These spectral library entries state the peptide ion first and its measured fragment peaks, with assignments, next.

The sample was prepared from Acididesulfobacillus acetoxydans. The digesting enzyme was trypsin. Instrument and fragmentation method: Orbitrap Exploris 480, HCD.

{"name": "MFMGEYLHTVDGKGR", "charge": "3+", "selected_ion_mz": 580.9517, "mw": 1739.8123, "msms": [[102.0556, 3.2, "imm E"], [104.0533, 56.7, "imm M"], [110.0716, 19.7, "imm H"], [120.0813, 21.0, "imm F"], [129.1027, 16.2], [130.0866, 3.4], [132.0818, 5.0], [136.0762, 11.4, "imm Y"], [173.1294, 3.2], [175.1203, 8.0, "y1"], [183.0780, 7.0], [185.1662, 2.8], [187.0727, 3.0, "internal GE"], [189.0703, 2.8, "internal MG"], [199.1811, 2.9], [200.1041, 17.1], [200.1417, 4.6], [203.1212, 8.3], [206.1017, 20.7], [232.1412, 2.9, "y2"], [233.1666, 5.5], [251.1223, 100.0, "a2"], [251.1547, 5.2], [279.1180, 29.0, "b2"], [279.1534, 3.0], [285.1367, 4.3], [304.6313, 2.7], [318.1121, 10.1, "internal MGE"], [350.1335, 10.1], [392.2223, 3.0], [392.7259, 4.0], [415.7167, 2.9], [416.2144, 5.6], [417.2610, 27.8, "y4"], [426.2321, 8.3, "y8-H2O^2+"], [435.2347, 12.7, "y8^2+"], [453.1860, 2.9], [458.2695, 4.4], [481.1803, 7.0, "internal MGEY"], [481.2654, 3.8], [482.7701, 4.0, "y9-H2O^2+"], [491.7763, 9.1, "y9^2+"], [508.2974, 3.1], [523.7878, 2.9], [532.2859, 10.5, "y5"], [534.2690, 3.8], [564.2990, 5.0, "y10-H2O^2+"], [572.2919, 3.8], [572.7966, 4.2], [573.3104, 14.4, "y10^2+"], [600.2766, 4.0], [629.3188, 2.7, "y11-NH3^2+"], [631.3568, 15.4, "y6"], [637.8358, 6.0, "y11^2+"], [657.3328, 11.8, "y12-H2O^2+"], [662.3334, 5.8], [666.3428, 46.7, "y12^2+"], [701.4267, 3.6], [703.3353, 3.4], [705.9210, 2.9], [716.3973, 6.8], [722.8558, 13.0, "y13-H2O^2+"], [731.3221, 7.3], [731.8624, 68.7, "y13^2+"], [732.3777, 80.2], [733.4031, 15.9], [755.3540, 2.9, "b13^2+"], [760.4075, 4.0], [773.8577, 2.9], [775.4006, 3.2], [783.4401, 4.8], [784.4419, 6.4], [805.4006, 27.3, "y14^2+"], [807.8416, 4.1], [811.4308, 2.9], [816.8465, 6.5], [830.4703, 6.5], [831.4390, 5.5], [832.4064, 3.2], [833.3920, 5.7], [844.4990, 3.3], [851.4482, 7.7, "y8-H2O"], [852.4280, 4.3, "y8-NH3"], [862.4483, 15.6], [869.4642, 45.9, "y8"], [886.4491, 3.1], [899.5170, 9.9], [915.4894, 3.0], [930.5051, 3.5], [931.5510, 3.0], [933.4987, 2.9], [961.5181, 27.0], [982.5533, 12.6, "y9"], [984.5687, 3.3], [1046.4663, 3.8], [1047.4691, 4.3], [1074.5935, 4.1], [1146.6190, 4.2], [1173.6664, 3.1], [1331.6439, 2.9]]}
Confidence: almost certain

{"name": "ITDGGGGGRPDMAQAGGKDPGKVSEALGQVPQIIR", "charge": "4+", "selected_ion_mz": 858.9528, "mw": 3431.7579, "msms": [[101.0717, 3.4, "imm Q"], [129.1032, 5.0], [142.1234, 6.9], [175.1205, 6.1, "y1"], [187.1452, 29.4, "a2"], [203.1045, 3.7], [215.1402, 25.8, "b2"], [217.0835, 3.8, "internal TD"], [283.1780, 4.6, "internal PGK"], [288.1209, 3.7, "internal SEA"], [288.2052, 3.8, "y2"], [312.1569, 3.9, "b3-H2O"], [313.7048, 14.0, "y5^2+"], [330.1685, 3.5, "b3"], [600.7549, 4.0], [601.7844, 3.9], [626.4021, 100.0, "y5"], [657.3006, 7.6, "b14^2+"], [669.3600, 3.4], [692.8210, 5.9, "b15^2+"], [725.4712, 21.7, "y6"], [764.3453, 3.3], [771.3754, 4.8, "b9"], [776.9153, 3.6], [782.4425, 5.6], [794.7227, 3.4], [795.0692, 4.8], [804.0637, 7.0, "b26^3+"], [814.8611, 5.0], [830.6912, 5.3], [830.9331, 5.0], [831.1796, 6.7], [832.4171, 7.8], [836.0850, 3.3], [841.7554, 8.5, "b27^3+"], [846.5004, 26.2, "y16^2+"], [850.4377, 4.1], [853.5352, 18.8, "y7"], [854.5043, 7.0], [854.7095, 7.2], [854.9492, 13.0], [855.1993, 11.0], [866.4343, 6.0], [871.4071, 22.8, "b19^2+"], [897.4443, 4.9], [898.1104, 3.5], [903.4468, 11.6, "b29^3+"], [904.1359, 6.7], [910.5529, 74.3, "y8"], [927.4825, 6.2], [936.4694, 9.2, "b30^3+"], [955.4804, 4.1], [955.9520, 5.0], [967.5230, 3.7], [983.4573, 4.3, "b11"], [997.5411, 4.8], [1005.4822, 3.3], [1012.4920, 10.8, "b22^2+"], [1013.4811, 3.9], [1016.2007, 3.5, "y31^3+"], [1023.6391, 25.3, "y9"], [1025.0743, 9.3, "y20^2+"], [1025.6040, 10.6], [1026.5081, 4.3], [1035.2139, 12.7, "y32^3+"], [1041.0168, 5.6], [1060.5988, 6.5, "y21^2+"], [1062.0312, 4.8, "b23^2+"], [1062.5157, 6.6], [1067.5701, 3.4], [1067.8909, 3.6], [1073.5583, 31.3, "y33^3+"], [1094.6737, 12.3, "y10"], [1097.5449, 8.3], [1098.5331, 10.5], [1099.0172, 9.3], [1099.4869, 6.9], [1101.5946, 4.6], [1102.1807, 4.7], [1107.2406, 15.6, "y34^3+"], [1114.5143, 3.6, "b12"], [1149.0394, 4.3], [1155.0635, 8.8], [1170.0576, 4.2, "b25^2+"], [1185.5391, 6.8, "b13"], [1187.5884, 3.7], [1205.5764, 8.9, "b26^2+"], [1223.7291, 5.1, "y11"], [1224.7123, 3.6], [1240.1012, 3.4], [1262.6166, 4.3], [1291.1427, 3.2], [1297.6520, 4.7], [1298.6274, 3.2], [1310.7581, 9.4, "y12"], [1313.6090, 4.2, "b14"], [1355.1653, 3.6], [1404.2029, 5.2, "b30^2+"], [1409.8350, 4.2, "y13"], [1527.6738, 5.3]]}
Confidence: almost certain

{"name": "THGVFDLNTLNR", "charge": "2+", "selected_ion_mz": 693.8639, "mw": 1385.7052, "msms": [[103.7417, 8.0], [104.0533, 13.5], [110.0717, 41.1, "imm H"], [120.0818, 18.4, "imm F"], [128.7813, 7.7], [129.1029, 52.0], [130.0868, 12.4], [136.0760, 43.8], [147.1142, 21.5], [166.0621, 12.6], [167.0938, 13.1], [169.0985, 8.7], [175.1201, 32.9, "y1"], [195.0885, 30.4], [199.1816, 67.5], [201.1249, 16.9], [207.1145, 19.2], [211.1204, 12.0, "a2"], [217.1399, 9.9], [217.4698, 9.4], [222.0895, 22.3], [227.1770, 29.1], [234.1468, 12.6], [235.1095, 10.2], [239.1159, 63.5, "b2"], [288.2060, 13.4], [296.1380, 25.3, "b3"], [310.1769, 10.5], [380.1969, 8.6], [385.2180, 9.7, "y3-NH3"], [395.2063, 20.8, "b4"], [468.2525, 13.7], [509.7609, 45.1], [515.2664, 14.1], [542.2813, 11.9, "b5"], [583.7853, 16.9], [585.3177, 10.2], [617.3389, 10.8, "y5"], [633.3237, 11.0], [637.3456, 10.5], [643.3373, 32.2, "y11^2+"], [644.3223, 12.9], [648.6873, 9.5], [650.3273, 10.8], [667.3426, 24.0], [673.3628, 12.2], [676.3480, 10.5], [685.3677, 24.5], [685.8452, 23.2], [697.3493, 11.2], [730.4248, 29.9, "y6"], [738.3807, 11.2], [738.8781, 26.6], [757.3775, 12.2], [778.8776, 31.2], [807.4414, 31.5], [843.4001, 28.3], [845.4505, 31.7, "y7"], [845.9383, 16.0], [853.9210, 10.6], [855.4518, 12.0], [871.4802, 13.7], [884.4446, 11.5], [918.4660, 12.9], [924.9352, 35.3], [927.4725, 54.1], [960.4444, 11.8], [984.0193, 13.8], [984.5217, 24.9], [992.5161, 54.3, "y8"], [1029.5374, 13.2], [1046.5219, 12.3], [1091.5809, 18.5, "y9"], [1097.5552, 17.5], [1100.5835, 14.0], [1148.6071, 100.0, "y10"], [1150.6346, 18.5], [1209.6316, 11.0], [1210.6379, 15.4]]}
Confidence: almost certain

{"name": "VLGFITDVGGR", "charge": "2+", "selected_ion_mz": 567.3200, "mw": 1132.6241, "msms": [[104.0535, 3.9], [110.0720, 8.8], [120.0815, 21.4, "imm F"], [128.1605, 4.0], [129.1028, 21.3], [136.0769, 16.4], [140.8672, 4.3], [166.2948, 4.9], [173.1288, 5.0], [175.1200, 10.6, "y1"], [185.1317, 5.0], [185.1660, 62.9, "a2"], [200.1375, 4.0], [201.1236, 6.0], [213.0880, 6.9], [213.1607, 28.4, "b2"], [267.1508, 12.1], [270.1834, 8.6, "b3"], [295.1472, 12.1], [318.1820, 5.1, "internal LGF"], [347.1710, 13.3], [388.2333, 18.0, "y4"], [389.2577, 9.7], [486.8535, 4.7], [503.2602, 5.2, "y5"], [558.3097, 4.6], [604.3056, 34.2, "y6"], [671.4417, 8.3], [694.3754, 9.4], [705.4322, 6.3], [717.3957, 37.6, "y7"], [774.3597, 6.3], [776.4607, 4.9], [840.3322, 6.2], [864.4570, 12.9, "y8"], [921.4862, 100.0, "y9"], [1034.5750, 9.0, "y10"]]}
Confidence: almost certain